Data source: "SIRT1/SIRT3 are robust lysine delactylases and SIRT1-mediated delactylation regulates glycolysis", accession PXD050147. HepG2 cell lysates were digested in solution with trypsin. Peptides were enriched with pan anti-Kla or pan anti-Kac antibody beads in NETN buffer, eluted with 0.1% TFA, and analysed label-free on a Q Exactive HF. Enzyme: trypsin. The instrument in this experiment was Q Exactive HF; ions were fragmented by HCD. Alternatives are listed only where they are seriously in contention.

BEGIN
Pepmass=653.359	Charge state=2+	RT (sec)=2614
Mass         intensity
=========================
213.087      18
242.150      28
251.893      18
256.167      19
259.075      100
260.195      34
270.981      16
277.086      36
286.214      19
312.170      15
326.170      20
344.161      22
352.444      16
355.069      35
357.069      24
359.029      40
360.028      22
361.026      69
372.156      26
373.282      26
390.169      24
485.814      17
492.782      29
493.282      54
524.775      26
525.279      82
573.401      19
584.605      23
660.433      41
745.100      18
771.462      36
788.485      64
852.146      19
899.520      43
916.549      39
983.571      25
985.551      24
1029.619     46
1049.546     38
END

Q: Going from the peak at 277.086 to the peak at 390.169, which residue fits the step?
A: Subtraction gives 113.083, which matches the residue mass of leucine or isoleucine (L/I) (113.084).

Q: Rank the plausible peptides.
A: EM(+15.99)LQQSK(+72.02)ILK (0.90)

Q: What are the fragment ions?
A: 260.195 is y2+, 373.282 is y3+, 573.401 is y4+, 660.433 is y5+, 788.485 is y6+, 916.549 is y7+, 1029.619 is y8+, 277.086 is b2+, 390.169 is b3+, 771.462 is y6-NH3+, 899.520 is y7-NH3+, 213.087 is b2-CH4SO+, 259.075 is b2-H2O+, 326.170 is b3-CH4SO+, 372.156 is b3-H2O+, 242.150 is internal-LQ

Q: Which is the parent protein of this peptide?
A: Heat shock protein HSP 90-alpha (HSP90AA1, P07900), residues 401 to 410; the same sequence is also encoded elsewhere (other genes: 2).

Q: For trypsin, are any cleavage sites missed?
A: None were missed.

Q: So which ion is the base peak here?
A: The m/z 259.075 peak is b2-H2O+, meaning the first 2 residues (EM), charge 1+ after loss of water.

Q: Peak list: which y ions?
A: y2, y3, y4, y5, y6, y7 and y8.